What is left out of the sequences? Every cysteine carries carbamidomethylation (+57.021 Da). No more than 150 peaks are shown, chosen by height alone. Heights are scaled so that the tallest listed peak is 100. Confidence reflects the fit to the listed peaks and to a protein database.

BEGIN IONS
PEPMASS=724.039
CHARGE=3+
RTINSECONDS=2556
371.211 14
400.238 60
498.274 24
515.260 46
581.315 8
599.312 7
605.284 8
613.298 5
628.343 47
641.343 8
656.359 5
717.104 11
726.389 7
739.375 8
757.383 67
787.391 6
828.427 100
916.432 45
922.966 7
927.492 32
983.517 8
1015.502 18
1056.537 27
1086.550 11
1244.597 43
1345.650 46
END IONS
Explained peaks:
m/z 400.238: y4
m/z 515.260: y5 +D
m/z 628.343: y6 +I
m/z 757.383: y7 +E
m/z 828.427: y8 +A
m/z 927.492: y9 +V
m/z 1056.537: y10 +E
m/z 1244.597: y12 +GM
m/z 1345.650: y13 +T
m/z 613.298: b6
m/z 726.389: b7 +I
m/z 983.517: b10 +VTG
m/z 739.375: y7-18
m/z 498.274: internal-PGMIV
Ranking:
- EVVPGMIVTGMEVAEIDGAPR (0.99)
Chemical formula: C93H156N24O31S2
Calculated mass: 2169.0810 Da
Intensity explained: 78%
Bond coverage: 12 of 20
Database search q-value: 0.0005
From protein: Thiamine thiazole synthase, chloroplastic (THI1, Q38814)
Protein positions: 275-295

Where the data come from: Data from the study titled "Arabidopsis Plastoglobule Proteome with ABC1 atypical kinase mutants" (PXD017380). Species of origin: Arabidopsis thaliana. Recorded for this sample: strain: Col-0; time: 2.5 weeks growth; medium: soil, 16 hour photoperiod. Digest: trypsin. Instrument: Q Exactive.